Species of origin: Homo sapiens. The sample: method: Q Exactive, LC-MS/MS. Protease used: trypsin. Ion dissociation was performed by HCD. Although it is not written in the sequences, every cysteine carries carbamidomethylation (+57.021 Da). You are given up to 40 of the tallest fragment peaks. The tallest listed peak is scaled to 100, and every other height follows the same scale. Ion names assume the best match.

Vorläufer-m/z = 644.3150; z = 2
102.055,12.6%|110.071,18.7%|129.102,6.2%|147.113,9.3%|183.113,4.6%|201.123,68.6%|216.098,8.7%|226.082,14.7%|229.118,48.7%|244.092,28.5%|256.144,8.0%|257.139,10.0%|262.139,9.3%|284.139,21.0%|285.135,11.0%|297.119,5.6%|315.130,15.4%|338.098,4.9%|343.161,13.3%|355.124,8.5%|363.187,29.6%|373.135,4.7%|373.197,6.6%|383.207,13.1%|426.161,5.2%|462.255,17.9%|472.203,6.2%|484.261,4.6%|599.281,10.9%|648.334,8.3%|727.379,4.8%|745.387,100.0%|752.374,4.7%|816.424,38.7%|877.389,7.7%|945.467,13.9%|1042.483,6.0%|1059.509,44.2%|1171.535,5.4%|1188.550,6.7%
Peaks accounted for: {"y(1) +K": 147.113, "y(2) +D": 262.139, "y(3) +T": 363.187, "y(4) +V": 462.255, "y(5) +W": 648.334, "y(6) +P": 745.387, "y(6)++": 373.197, "y(7) +A": 816.424, "y(8) +E": 945.467, "y(9) +N": 1059.509, "y(10) +E": 1188.550, "b(2) +VE": 229.118, "b(3) +N": 343.161, "b(4) +E": 472.203, "y(1)-H2O": 129.102, "y(6)-H2O": 727.379, "y(9)-NH3": 1042.483, "y(10)-NH3": 1171.535, "a(2)": 201.123, "internal EN-CO": 216.098, "internal EN-H2O": 226.082, "internal EN": 244.092, "internal PW-CO": 256.144, "internal PW": 284.139, "internal NEA-H2O": 297.119, "internal NEA": 315.130, "internal ENE-H2O": 355.124, "internal ENE": 373.135, "internal PWV": 383.207, "internal PWVTD": 599.281, "Imm-E": 102.055}
Ranking:
1) VENEAPWVTDK 0.99
Error: +0.9 ppm | Cleavages seen: 10 of 10 | Protein match: ATP-binding cassette sub-family C member 2 (ABCC2, Q92887) | Taxon: Homo sapiens | Precursor neutral mass: 1286.615 Da | Residues the ladder does not order: none